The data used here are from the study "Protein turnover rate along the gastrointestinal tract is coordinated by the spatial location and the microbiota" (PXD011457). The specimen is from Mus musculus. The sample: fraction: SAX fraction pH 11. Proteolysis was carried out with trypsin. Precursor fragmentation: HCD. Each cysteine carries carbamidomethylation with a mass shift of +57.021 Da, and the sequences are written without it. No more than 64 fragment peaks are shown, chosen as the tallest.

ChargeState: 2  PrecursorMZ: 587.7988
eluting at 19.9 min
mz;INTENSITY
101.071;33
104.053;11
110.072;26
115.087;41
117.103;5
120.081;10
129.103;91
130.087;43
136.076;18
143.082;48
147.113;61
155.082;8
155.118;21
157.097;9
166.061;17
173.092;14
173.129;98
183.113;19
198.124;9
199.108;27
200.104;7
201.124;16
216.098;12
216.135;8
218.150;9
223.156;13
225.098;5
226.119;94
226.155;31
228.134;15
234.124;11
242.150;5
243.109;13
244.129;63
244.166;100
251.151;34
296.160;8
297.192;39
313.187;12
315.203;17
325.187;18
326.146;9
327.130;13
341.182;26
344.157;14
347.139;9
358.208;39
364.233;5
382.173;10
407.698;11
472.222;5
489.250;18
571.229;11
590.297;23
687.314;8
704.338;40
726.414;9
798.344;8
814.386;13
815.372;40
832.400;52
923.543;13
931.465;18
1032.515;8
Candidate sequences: {"AATVQNTMNPK": "confident"}
Modified residues: none
Chemical formula: C48H83N15O17S
Calculated monoisotopic mass: 1173.5812 Da
Mass error: +1.6 ppm
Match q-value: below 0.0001
Neutral mass: 1173.583 Da
Order taken from the database: none
Annotated peaks:
244.166,y2
173.129,int(TV-CO)
226.119,b3-H2O
129.103,y1-H2O
244.129,b3
147.113,y1
832.400,y7
143.082,b2
130.087,y1-NH3
115.087,a2
704.338,y6
815.372,y7-NH3
358.208,y3
101.071,immonium Q
226.155,y2-H2O
341.182,y3-NH3
590.297,y5
183.113,int(TV-H2O)
931.465,y8
489.250,y4
325.187,b4-H2O
201.124,int(TV)
228.134,int(VQ)
173.092,int(AT)
344.157,y6-NH3++
243.109,int(QN)
814.386,y7-H2O
216.098,int(NT)
104.053,immonium M
407.698,y7-H2O++
347.139,int(NTM)
216.135,a3
155.082,int(AT-H2O)
1032.515,y9
687.314,y6-NH3
472.222,y4-NH3